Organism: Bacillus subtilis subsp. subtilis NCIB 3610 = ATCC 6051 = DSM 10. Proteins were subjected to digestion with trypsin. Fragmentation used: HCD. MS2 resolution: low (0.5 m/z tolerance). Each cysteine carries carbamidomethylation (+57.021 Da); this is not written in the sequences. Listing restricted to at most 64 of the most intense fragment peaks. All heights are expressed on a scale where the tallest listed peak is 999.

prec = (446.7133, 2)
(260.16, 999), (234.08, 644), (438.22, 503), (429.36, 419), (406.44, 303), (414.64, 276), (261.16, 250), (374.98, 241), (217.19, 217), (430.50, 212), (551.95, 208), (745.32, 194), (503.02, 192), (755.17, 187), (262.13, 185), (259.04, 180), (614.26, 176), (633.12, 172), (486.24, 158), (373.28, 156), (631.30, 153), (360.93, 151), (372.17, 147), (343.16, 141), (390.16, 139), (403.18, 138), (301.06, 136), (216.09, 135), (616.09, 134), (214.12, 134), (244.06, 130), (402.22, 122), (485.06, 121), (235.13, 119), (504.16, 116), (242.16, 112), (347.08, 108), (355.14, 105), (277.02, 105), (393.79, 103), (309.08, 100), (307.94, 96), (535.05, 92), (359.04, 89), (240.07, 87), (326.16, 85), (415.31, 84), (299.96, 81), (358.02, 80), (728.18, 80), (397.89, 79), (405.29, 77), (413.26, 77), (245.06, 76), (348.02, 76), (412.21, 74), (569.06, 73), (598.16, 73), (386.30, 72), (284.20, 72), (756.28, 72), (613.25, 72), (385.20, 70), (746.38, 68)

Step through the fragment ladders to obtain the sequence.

Converting the precursor at m/z 446.7133 (2+) to neutral mass gives 891.412 Da.

The y series goes from the C-terminus, and its starting value is water plus a proton (19.018):
y2 260.16: +241.14 = possibly K/Q + L/I (order not shown)
y3 374.98: +114.82 = D
y5 631.30: +256.32 = a mass that would fit K/Q + K/Q
y6 745.32: +114.02 = N
From the last y ion to the whole peptide (MH+): 147.10 = a mass that would fit F, or M(+15.99)

b series, read from the N-terminus, starting from a proton (1.007):
b(n) 390.16: +389.15 = a stretch that the mass alone does not identify
b(n) 633.12: +242.96 = possibly D + K/Q, or E + N, or G + W, or R + S (order not shown)
From the end of the b ladder to the whole peptide (MH+, less water): 241.29 = possibly K/Q + L/I (order not shown)

Between the cleavages of b 390.16 and y 631.30, by the precursor mass: 128.03 = K/Q
Between the cleavages of b 390.16 and y 374.98, by the precursor mass: 128.29 = K/Q

What the steps support is <147.10>N(K/Q)(K/Q)D<241.14>; they leave the rest open.

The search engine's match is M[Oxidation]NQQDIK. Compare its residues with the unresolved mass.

Gap 147.10 -> M[Oxidation] (147.035)
Gap 241.14 -> IK (241.179)
Whole peptide: calculated 891.412 Da, measured 891.412.

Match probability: 0.99
Assignments:
234.08,a2
242.16,y2-H2O
244.06,b2-H2O
260.16,y2
372.17,b3-H2O
374.98,y3
390.16,b3
613.25,y5-H2O
616.09,b5-NH3
631.30,y5
633.12,b5
728.18,b6-H2O or y6-NH3
745.32,y6